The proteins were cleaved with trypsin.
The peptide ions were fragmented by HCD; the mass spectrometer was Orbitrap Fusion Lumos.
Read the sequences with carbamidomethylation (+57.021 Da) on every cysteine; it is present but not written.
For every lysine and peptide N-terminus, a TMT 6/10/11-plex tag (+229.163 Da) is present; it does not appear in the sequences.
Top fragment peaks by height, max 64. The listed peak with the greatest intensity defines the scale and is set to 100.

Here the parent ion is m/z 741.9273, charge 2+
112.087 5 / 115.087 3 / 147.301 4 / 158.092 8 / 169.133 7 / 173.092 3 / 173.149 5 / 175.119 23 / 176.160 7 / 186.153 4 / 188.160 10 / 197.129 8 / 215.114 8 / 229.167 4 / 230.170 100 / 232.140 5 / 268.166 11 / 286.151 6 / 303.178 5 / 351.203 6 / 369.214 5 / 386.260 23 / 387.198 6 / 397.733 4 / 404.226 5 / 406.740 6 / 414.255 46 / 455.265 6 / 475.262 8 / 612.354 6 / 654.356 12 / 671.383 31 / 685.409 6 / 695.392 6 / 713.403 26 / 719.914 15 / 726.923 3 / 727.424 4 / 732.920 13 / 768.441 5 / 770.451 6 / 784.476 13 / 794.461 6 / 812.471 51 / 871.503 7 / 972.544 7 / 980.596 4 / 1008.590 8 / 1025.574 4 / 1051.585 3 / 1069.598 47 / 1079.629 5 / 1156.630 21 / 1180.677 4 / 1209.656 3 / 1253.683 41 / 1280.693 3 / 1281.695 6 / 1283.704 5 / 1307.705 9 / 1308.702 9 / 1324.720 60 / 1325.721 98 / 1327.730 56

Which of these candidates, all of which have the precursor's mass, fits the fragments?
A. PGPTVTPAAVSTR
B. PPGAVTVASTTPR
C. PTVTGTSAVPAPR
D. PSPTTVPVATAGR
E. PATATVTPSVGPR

D, peptide PSPTTVPVATAGR.

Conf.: 99%
Annotation: 230.170 cleaved tag, 812.471 b6, 1069.598 y11, 414.255 b2, 671.383 y7, 713.403 b5, 175.119 y1, 386.260 a2, 1156.630 y12, 732.920 precursor-H2O^2+, 784.476 a6, 654.356 y7-NH3, 268.166 PVA internal, 1008.590 b8, 197.129 VP internal, 158.092 y1-NH3, 475.262 y5, 215.114 y2-NH3, 169.133 VP-CO internal, 871.503 y9, 972.544 y10, 770.451 y8, 286.151 y3-NH3, 685.409 a5, 695.392 b5-H2O, 612.354 b4, 794.461 b6-H2O, 387.198 y4-NH3, 232.140 y2, 303.178 y3, 112.087 imm. R-NH3, 1079.629 b9, 369.214 PVAT internal, 404.226 y4, 1180.677 b10, 980.596 a8, 173.092 AT internal, 1051.585 y11-H2O